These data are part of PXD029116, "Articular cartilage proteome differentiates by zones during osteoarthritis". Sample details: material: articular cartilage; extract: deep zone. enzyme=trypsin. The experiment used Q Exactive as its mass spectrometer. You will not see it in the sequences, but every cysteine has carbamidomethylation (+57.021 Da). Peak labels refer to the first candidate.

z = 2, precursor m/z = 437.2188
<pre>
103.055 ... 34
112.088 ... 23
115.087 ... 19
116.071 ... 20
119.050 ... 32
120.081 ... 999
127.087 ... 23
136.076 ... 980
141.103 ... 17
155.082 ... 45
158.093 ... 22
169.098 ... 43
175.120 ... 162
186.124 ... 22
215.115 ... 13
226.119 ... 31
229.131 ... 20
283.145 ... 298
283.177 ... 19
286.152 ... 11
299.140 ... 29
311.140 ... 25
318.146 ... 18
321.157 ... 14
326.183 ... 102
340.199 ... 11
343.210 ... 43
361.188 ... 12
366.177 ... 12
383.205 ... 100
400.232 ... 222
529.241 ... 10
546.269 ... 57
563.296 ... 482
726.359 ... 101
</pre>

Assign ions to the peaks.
{"y1": 175.120, "y3": 343.210, "y4": 400.232, "y5": 563.296, "y6": 726.359, "b2": 311.140, "y1-NH3": 158.093, "y2-NH3": 229.131, "y3-NH3": 326.183, "y4-NH3": 383.205, "y5-NH3": 546.269, "a2": 283.145, "int GP-CO": 127.087, "int PA-CO": 141.103, "int GP": 155.082, "int PA": 169.098, "int GPA": 226.119, "int YGP": 318.146, "immonium R-NH3": 112.088, "immonium F": 120.081, "immonium Y": 136.076}

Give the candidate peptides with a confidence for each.
1. FYYGPAR | 99%

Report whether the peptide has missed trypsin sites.
The peptide contains none.